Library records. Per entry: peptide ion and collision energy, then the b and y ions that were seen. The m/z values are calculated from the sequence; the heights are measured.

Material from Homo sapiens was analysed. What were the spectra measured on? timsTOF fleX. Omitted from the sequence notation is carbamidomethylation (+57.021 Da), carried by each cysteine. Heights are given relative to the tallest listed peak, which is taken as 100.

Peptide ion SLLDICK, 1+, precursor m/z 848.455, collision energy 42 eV
420.228 100 y(3)
429.234 34 b(4)
535.254 82 y(4)
542.318 36 b(5)
648.339 81 y(5)
702.349 45 b(6)
761.423 73 y(6)

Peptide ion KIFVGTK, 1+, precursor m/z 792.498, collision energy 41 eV
305.182 73 y(3)
389.255 67 b(3)
404.250 100 y(4)
488.323 37 b(4)
545.345 81 b(5)
551.319 88 y(5)
646.392 42 b(6)
664.403 61 y(6)

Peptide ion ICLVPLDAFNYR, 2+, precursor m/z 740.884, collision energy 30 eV
387.206 100 b(3)
486.274 48 b(4)
995.495 65 y(8)
1094.563 56 y(9)
1207.647 22 y(10)

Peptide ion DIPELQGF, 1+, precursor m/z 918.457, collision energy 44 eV
455.214 27 b(4)
464.250 24 y(4)
568.298 20 b(5)
690.346 42 y(6)
696.356 100 b(6)
753.378 34 b(7)
803.430 26 y(7)

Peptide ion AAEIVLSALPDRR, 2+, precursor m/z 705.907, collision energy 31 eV
272.124 80 b(3)
331.220 81 y(2)
484.277 100 b(5)
543.300 44 y(4)
597.361 49 b(6)
727.421 36 y(6)
755.430 55 b(8)
814.453 75 y(7)
927.537 45 y(8)
1026.605 58 y(9)

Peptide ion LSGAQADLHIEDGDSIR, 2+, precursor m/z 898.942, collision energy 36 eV
375.235 91 y(3)
528.278 86 b(6)
547.283 89 y(5)
643.305 71 b(7)
662.310 100 y(6)
756.389 20 b(8)
791.353 94 y(7)
893.448 42 b(9)
904.437 74 y(8)
1006.532 43 b(10)
1041.496 67 y(9)
1135.574 33 b(11)
1154.580 56 y(10)
1250.601 46 b(12)
1269.607 36 y(11)

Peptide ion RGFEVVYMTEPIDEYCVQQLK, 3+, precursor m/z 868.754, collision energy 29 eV
260.197 19 y(2)
388.255 18 y(3)
469.742 42 y(7)++
491.744 27 b(8)++
516.314 27 y(4)
534.263 34 y(8)++
542.268 100 b(9)++
589.309 22 b(5)
591.777 32 y(9)++
606.790 50 b(10)++
615.382 14 y(5)
655.316 37 b(11)++
688.378 18 b(6)
696.845 59 y(11)++
711.858 36 b(12)++
761.366 17 y(12)++
769.371 23 b(13)++
775.413 36 y(6)
811.890 36 y(13)++
833.893 21 b(14)++
851.441 22 b(7)
877.410 17 y(14)++
915.424 16 b(15)++
938.476 19 y(7)
958.942 20 y(15)++
982.482 16 b(8)
995.440 19 b(16)++
1008.476 18 y(16)++
1044.974 20 b(17)++
1067.519 24 y(8)
1083.529 9 b(9)
1109.003 20 b(18)++
1173.032 11 b(19)++
1182.546 10 y(9)
1212.572 25 b(10)
1229.574 47 b(20)++
1392.683 29 y(11)
1422.709 29 b(12)